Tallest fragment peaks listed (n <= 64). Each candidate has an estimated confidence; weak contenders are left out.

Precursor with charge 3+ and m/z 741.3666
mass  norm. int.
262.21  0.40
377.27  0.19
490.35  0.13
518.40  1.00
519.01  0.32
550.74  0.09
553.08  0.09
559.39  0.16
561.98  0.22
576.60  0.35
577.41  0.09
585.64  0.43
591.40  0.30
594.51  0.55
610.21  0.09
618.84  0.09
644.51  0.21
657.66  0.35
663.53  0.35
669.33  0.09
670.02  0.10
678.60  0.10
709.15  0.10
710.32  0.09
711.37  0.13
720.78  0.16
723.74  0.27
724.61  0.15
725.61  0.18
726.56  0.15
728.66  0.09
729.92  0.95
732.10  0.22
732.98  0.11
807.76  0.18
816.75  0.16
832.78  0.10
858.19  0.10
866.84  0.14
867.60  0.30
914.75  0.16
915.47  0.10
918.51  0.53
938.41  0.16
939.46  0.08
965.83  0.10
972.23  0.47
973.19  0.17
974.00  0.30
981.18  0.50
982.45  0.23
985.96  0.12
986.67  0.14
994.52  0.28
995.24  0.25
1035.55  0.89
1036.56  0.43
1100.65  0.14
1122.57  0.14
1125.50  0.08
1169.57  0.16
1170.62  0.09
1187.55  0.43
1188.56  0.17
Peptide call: AYGPGLKGGNANSPAEFTIDSR, probability 99%
Monoisotopic mass: 2221.0764 Da
Error: +0.7 ppm
Neutral mass: 2221.078 Da
Order not fixed by the main ion series: A1-Y2, G3-L6, K7-G9, E16-F17, S21-R22
Interpreted peaks: 518.40: y9^2; 1035.55: y9; 594.51: b13^2; 981.18: b20^2; 972.23: b20-H2O^2; 1036.56: y9 isotope; 1187.55: b13; 262.21: y2; 663.53: y20^3; 591.40: y5; 994.52: y20^2; 561.98: y10^2; 377.27: y3; 1188.56: b13 isotope; 938.41: y8; 816.75: b17^2; 559.39: b6; 1169.57: b13-H2O; 1122.57: y10; 1100.65: b12; 490.35: y4; 711.37: y13^2; 678.60: b15^2; 832.78: y16^2; 858.19: b18-H2O^2; 915.47: b10; 550.74: b12^2; 618.84: y11^2; 1170.62: b13-H2O isotope; 669.33: b15-H2O^2 or b7-H2O; 939.46: y8 isotope

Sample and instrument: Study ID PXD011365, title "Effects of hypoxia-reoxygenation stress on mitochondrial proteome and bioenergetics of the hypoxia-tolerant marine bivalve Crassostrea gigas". The specimen is from Magallana gigas. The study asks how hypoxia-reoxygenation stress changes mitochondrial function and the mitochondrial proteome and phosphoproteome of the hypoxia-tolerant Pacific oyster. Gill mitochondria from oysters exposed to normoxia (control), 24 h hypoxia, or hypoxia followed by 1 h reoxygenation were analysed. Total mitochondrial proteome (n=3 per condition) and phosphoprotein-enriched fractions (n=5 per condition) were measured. Experimental condition: material: gill mitochondria. Protease: trypsin. Fragmentation used: CID. Expect fragment mass errors of up to 0.5 m/z.